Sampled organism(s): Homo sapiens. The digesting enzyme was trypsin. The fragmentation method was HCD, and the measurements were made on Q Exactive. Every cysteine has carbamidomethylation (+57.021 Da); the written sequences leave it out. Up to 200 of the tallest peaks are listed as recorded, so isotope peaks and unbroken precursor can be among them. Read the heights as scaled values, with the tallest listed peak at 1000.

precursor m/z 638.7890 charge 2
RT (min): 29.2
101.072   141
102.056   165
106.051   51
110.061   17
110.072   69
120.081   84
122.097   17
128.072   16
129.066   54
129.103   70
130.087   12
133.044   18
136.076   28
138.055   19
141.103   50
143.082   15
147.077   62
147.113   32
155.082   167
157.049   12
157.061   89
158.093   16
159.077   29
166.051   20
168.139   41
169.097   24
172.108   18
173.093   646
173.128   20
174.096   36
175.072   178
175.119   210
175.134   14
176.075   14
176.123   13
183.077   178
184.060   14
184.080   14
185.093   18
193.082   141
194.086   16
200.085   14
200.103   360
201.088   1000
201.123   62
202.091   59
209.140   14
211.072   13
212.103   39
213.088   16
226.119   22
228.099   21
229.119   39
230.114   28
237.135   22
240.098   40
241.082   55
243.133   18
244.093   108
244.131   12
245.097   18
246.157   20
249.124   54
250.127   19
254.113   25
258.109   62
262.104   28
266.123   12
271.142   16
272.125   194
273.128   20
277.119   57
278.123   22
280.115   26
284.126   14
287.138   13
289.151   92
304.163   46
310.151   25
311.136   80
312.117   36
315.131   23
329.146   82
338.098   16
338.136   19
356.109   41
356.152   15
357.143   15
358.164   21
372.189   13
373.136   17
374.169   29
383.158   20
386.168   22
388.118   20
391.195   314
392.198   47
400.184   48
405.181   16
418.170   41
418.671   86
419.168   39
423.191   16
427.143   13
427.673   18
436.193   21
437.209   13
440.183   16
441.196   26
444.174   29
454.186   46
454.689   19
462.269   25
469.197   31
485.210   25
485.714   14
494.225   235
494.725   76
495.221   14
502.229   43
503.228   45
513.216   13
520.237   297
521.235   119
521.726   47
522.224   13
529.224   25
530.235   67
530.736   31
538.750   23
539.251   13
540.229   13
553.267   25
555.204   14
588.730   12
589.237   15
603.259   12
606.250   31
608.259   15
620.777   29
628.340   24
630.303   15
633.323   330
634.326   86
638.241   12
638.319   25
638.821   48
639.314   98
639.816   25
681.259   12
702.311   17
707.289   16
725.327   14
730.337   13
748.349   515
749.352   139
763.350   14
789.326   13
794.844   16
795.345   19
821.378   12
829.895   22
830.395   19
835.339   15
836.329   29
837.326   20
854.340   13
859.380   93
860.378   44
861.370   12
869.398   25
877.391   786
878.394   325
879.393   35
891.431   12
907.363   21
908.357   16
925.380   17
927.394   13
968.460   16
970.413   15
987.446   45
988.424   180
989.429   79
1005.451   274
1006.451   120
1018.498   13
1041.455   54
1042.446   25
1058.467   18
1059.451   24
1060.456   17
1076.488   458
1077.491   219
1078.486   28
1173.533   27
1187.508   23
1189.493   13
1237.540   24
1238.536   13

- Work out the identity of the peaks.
    101.07 Imm-Q
  102.06 Imm-E
  158.09 y1-NH3
  172.11 int(AQ-CO)
  173.09 a2
  174.10 a2 isotope
  175.12 y1
  176.12 y1 isotope
  183.08 b2-H2O
  184.08 b2-H2O isotope
  200.10 int(AQ)
  201.09 b2
  201.12 int(DL-CO)
  202.09 b2 isotope
  229.12 int(DL)
  230.11 int(QE-CO)
  240.10 int(QE-H2O)
  243.13 int(LE)
  244.13 a3
  254.11 b3-H2O
  258.11 int(QE)
  272.13 b3
  273.13 b3 isotope
  287.14 y2-NH3
  304.16 y2
  311.14 int(EAQ-H2O)
  329.15 int(EAQ)
  358.16 int(EDL)
  372.19 a4
  373.14 int(QED)
  374.17 y3-NH3
  383.16 b4-NH3
  391.20 y3
  392.20 y3 isotope
  400.18 b4
  444.17 int(AQED)
  494.23 y8-H2O(2+)
  494.73 y8-H2O(2+) isotope
  502.23 y4-H2O
  503.23 y8(2+)
  520.24 y4
  529.22 b5
  530.24 y9-NH3(2+)
  530.74 y9-NH3(2+) isotope
  538.75 y9(2+)
  539.25 y9(2+) isotope
  633.32 y5
  634.33 y5 isotope
  730.34 y6-H2O
  748.35 y6
  749.35 y6 isotope
  859.38 y7-H2O
  860.38 y7-H2O isotope
  877.39 y7
  878.39 y7 isotope
  879.39 y7 2nd isotope
  987.45 y8-H2O
  988.42 y8-NH3
  989.43 y8-NH3 isotope
  1005.45 y8
  1006.45 y8 isotope
  1076.49 y9
  1077.49 y9 isotope
  1078.49 y9 2nd isotope

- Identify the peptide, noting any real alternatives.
  AEAQEDLESER (0.99)

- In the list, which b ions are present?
  b2, b3, b4 and b5.

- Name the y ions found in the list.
  y1, y2, y3, y4, y5, y6, y7, y8 and y9.

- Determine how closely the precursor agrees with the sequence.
  Taking 638.7862 as the calculated m/z, the error equals +4.4 ppm.